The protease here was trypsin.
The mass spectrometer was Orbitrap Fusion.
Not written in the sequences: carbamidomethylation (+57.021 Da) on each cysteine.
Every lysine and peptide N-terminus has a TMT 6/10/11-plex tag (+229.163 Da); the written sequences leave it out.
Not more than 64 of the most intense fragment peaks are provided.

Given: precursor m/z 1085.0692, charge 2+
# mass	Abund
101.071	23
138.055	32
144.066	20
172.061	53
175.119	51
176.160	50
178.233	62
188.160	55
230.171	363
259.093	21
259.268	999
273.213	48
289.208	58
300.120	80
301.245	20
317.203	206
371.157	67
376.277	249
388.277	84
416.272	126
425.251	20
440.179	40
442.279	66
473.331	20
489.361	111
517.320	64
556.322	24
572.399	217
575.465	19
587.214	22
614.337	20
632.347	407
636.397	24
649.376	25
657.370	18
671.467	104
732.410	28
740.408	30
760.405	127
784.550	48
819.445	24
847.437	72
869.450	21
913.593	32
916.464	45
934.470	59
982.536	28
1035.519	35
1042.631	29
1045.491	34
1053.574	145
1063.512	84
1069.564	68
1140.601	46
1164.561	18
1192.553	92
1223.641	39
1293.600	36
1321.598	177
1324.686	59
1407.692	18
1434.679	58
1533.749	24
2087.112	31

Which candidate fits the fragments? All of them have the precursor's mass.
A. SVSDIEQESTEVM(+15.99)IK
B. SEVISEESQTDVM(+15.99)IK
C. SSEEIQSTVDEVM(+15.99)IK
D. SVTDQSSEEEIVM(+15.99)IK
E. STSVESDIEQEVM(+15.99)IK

SVTDQSSEEEIVM(+15.99)IK, candidate D. Tally of matched b and y ions: 7 for A, 6 for B, 6 for C, 15 for D and 6 for E.

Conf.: near certain
Ion assignments: 101.071: imm. Q, 230.171: cleaved tag, 289.208: a1, 317.203: b1, 376.277: y1, 388.277: a2, 416.272: b2, 489.361: y2, 517.320: b3, 572.399: y3-CH4SO, 614.337: b4-H2O, 632.347: b4, 636.397: y3, 671.467: y4-CH4SO, 732.410: a5, 760.405: b5, 784.550: y5-CH4SO, 819.445: a6, 847.437: b6, 913.593: y6-CH4SO, 916.464: b7-H2O, 934.470: b7, 1035.519: a8, 1042.631: y7-CH4SO, 1063.512: b8, 1164.561: a9, 1192.553: b9, 1293.600: a10, 1321.598: b10, 1434.679: b11, 1533.749: b12